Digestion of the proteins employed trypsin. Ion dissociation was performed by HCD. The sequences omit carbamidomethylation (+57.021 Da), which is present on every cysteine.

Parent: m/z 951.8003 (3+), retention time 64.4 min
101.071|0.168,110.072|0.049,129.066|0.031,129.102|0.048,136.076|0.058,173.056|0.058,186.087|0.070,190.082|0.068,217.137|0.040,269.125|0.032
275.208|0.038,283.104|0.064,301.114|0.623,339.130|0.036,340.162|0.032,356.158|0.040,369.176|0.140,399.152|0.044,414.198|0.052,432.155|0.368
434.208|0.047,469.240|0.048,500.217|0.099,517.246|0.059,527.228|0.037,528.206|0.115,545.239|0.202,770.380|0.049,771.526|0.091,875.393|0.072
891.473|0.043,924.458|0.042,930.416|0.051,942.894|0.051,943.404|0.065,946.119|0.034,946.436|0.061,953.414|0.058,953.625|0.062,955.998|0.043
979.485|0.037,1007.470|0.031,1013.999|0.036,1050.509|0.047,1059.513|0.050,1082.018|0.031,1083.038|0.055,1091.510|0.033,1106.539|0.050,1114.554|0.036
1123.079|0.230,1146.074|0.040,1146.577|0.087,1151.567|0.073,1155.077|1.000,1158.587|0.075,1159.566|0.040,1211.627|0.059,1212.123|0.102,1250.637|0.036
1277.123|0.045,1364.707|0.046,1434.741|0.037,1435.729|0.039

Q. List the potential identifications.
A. DGQMLPGEDEPLHALVTANTM(+15.99)ENVKK (99%)

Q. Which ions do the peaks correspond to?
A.
mz,ion
101.071,immonium Q
110.072,immonium H
129.102,y(1)-H2O
173.056,b(2)
186.087,GQ internal
275.208,y(2)
283.104,b(3)-H2O
301.114,b(3)
399.152,PGED internal
432.155,b(4)
517.246,y(9)-NH3^2
527.228,b(5)-H2O
528.206,b(5)-NH3
545.239,b(5)
891.473,y(16)^2
946.119,parent-NH3^3
955.998,y(17)^2
979.485,y(8)
1050.509,y(9)
1106.539,y(20)^2
1123.079,y(21)-CH4SO^2
1146.074,y(21)-H2O^2
1146.577,y(21)-NH3^2
1151.567,y(10)
1155.077,y(21)^2
1211.627,y(22)^2
1212.123,y(22)^2 M+1
1250.637,y(11)
1277.123,y(23)^2
1434.741,y(13)

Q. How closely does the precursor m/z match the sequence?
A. By calculation the m/z is 951.7968, which means an error of +3.7 ppm.

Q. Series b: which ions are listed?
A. b2, b3, b4 and b5.